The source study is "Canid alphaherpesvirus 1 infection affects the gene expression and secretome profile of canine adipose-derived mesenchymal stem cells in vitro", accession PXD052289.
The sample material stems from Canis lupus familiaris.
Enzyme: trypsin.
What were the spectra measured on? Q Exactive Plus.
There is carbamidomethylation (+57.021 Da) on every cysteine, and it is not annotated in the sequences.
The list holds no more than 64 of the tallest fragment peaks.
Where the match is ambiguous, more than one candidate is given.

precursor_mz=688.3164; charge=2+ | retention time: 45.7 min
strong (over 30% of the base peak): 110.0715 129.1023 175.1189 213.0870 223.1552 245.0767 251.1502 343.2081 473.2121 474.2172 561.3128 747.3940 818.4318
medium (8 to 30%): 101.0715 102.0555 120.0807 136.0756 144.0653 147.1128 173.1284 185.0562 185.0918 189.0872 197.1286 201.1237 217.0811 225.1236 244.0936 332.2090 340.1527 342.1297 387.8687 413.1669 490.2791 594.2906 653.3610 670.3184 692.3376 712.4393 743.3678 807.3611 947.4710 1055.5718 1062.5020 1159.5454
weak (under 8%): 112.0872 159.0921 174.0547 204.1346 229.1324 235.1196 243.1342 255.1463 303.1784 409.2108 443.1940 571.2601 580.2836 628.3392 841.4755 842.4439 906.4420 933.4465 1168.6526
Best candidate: DTPDEAWAFPAR [99%]
PTMs: none; Cleavages seen: 9 of 11; Order not fixed by the main ion series: D1-T2, P10-A11
Annotated peaks:
imm. E: 102.0555
imm. R-NH3: 112.0872
imm. F: 120.0807
imm. W: 159.0921
y1: 175.1189
a2: 189.0872
b2: 217.0811
y2-NH3: 229.1324
int(PDE): 342.1297
y3: 343.2081
int(PDEA): 413.1669
y4: 490.2791
y5: 561.3128
y10²⁺: 580.2836
y6: 747.3940
y7: 818.4318
y8: 947.4710
y9: 1062.5020
y10: 1159.5454